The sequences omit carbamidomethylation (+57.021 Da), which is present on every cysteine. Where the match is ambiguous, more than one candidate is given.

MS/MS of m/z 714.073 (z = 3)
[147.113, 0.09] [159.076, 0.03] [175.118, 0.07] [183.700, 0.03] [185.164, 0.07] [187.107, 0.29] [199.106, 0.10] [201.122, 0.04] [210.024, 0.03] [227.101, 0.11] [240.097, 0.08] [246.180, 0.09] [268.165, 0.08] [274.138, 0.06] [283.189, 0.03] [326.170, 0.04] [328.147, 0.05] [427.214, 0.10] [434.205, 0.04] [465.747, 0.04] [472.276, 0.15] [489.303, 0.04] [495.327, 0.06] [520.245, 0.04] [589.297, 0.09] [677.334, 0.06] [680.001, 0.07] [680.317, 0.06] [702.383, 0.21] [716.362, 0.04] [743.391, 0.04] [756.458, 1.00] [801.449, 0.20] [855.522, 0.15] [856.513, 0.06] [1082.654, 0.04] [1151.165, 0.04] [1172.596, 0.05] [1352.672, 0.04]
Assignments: y1 at 147.113, y4 at 489.303, y7 at 756.458, y8 at 855.522, y10 at 1082.654, b5 at 589.297, b6 at 702.383, b7 at 801.449, b8(2+) at 465.747, b10 at 1172.596, y4-NH3 at 472.276, internal PGI at 268.165, internal PGIKV at 495.327
Putative IDs:
1. KM[Oxidation]VDVLVEQNIVPGIKVDK, confident
Measured neutral mass: 2139.197 Da
Order not shown by the fragments: K1-V5, P13-I15, K16-D18

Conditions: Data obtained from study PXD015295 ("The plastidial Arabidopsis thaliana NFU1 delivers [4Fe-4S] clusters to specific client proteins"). Material from Arabidopsis thaliana was analysed. Sample conditions: material: seedlings; time: 14 days; extract: anti-GFP co-immunoprecipitate. The proteins underwent trypsin digestion. Instrument used: Q Exactive. Where isotope peaks gave a fragment's charge, it was converted to its singly charged m/z.